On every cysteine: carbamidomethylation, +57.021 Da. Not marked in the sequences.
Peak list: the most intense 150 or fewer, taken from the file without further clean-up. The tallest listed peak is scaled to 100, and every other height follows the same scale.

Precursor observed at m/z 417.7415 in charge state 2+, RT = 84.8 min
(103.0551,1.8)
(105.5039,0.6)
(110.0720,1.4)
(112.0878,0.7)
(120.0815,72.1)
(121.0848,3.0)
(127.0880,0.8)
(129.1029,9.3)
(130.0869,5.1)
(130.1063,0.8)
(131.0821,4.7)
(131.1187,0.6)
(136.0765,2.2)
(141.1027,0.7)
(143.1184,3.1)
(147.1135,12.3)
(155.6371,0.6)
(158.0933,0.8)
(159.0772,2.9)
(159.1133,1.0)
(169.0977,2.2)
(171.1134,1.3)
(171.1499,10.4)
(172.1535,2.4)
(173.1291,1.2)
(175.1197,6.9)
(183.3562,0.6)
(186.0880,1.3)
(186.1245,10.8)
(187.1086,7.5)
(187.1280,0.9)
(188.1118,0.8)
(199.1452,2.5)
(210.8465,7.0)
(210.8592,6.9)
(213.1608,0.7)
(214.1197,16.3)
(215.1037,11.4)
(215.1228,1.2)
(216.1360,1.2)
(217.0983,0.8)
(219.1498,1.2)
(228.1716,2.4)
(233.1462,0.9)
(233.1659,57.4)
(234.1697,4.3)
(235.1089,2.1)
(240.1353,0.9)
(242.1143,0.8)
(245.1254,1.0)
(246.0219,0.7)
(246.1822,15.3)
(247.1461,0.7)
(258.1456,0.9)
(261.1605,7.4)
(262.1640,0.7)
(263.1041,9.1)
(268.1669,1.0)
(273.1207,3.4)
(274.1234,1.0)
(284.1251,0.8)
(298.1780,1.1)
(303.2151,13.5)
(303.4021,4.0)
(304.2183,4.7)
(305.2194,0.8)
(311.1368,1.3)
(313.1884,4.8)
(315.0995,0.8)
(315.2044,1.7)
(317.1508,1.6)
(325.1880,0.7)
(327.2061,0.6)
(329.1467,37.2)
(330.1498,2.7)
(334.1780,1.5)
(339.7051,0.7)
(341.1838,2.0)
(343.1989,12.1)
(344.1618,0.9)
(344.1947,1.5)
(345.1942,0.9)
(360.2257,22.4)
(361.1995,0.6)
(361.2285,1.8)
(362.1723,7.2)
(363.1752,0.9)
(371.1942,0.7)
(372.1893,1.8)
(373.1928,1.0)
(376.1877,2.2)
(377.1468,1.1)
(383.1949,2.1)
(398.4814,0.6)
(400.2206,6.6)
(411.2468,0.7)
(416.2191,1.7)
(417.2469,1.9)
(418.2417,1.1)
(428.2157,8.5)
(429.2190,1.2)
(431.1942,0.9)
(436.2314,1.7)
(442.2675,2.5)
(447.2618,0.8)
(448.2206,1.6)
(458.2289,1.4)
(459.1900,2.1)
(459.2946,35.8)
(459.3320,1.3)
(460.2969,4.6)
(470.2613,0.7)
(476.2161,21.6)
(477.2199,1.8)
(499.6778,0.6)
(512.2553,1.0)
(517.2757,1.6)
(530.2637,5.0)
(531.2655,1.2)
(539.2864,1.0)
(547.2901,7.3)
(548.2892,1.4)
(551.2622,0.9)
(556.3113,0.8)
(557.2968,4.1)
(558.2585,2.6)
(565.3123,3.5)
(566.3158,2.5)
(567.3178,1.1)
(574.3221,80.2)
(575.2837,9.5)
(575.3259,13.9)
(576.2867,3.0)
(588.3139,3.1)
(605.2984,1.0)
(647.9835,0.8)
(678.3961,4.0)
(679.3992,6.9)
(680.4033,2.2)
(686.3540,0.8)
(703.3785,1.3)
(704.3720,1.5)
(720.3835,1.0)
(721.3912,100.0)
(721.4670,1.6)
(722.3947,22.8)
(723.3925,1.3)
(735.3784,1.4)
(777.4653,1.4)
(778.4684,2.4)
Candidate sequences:
  IFDVNVK [confident, 99%]
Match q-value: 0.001 | Source protein: Dehydrogenase/reductase 4 (Dhrs4, Q9VRJ4) | Observed mass: 833.468 Da | Residues whose order the peaks leave open: none
Assigned peaks: imm(F) 120.0815; imm(F) M+1 121.0848; y1-H2O 129.1029; y1-NH3 130.0869; y1-H2O M+1 130.1063; y1 147.1135; int VN-CO 186.1245; int DV-CO 187.1086; int VN-CO M+1 187.1280; int DV-CO M+1 188.1118; int VN 214.1197; int DV 215.1037; int VN M+1 215.1228; y2-H2O 228.1716; a2 233.1659; a2 M+1 234.1697; int FD-CO 235.1089; y2 246.1822; b2 261.1605; b2 M+1 262.1640; int FD 263.1041; int VNV 313.1884; int DVN 329.1467; int DVN M+1 330.1498; y3-NH3 343.1989; y3 360.2257; y6^2 361.1995; y3 M+1 361.2285; int FDV 362.1723; int FDV M+1 363.1752; b3 376.1877; int DVNV 428.2157; int DVNV M+1 429.2190; y4-NH3 442.2675; y4 459.2946; y4 M+1 460.2969; int FDVN 476.2161; int FDVN M+1 477.2199; y5-H2O 556.3113; y5-NH3 557.2968; y5 574.3221; y5 M+1 575.3259; y6-H2O 703.3785; y6 721.3912; y6 M+1 722.3947; y6 M+2 723.3925

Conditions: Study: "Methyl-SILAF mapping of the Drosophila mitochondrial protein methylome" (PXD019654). The origin of the sample is Drosophila melanogaster. Larvae grown on holidic food with light or isotope-labelled serine; total larval proteins reduced, alkylated, trypsin-digested, desalted on C18; LC-MS/MS on Q Exactive HF. Proteins were digested with trypsin. Method used for fragmentation: HCD.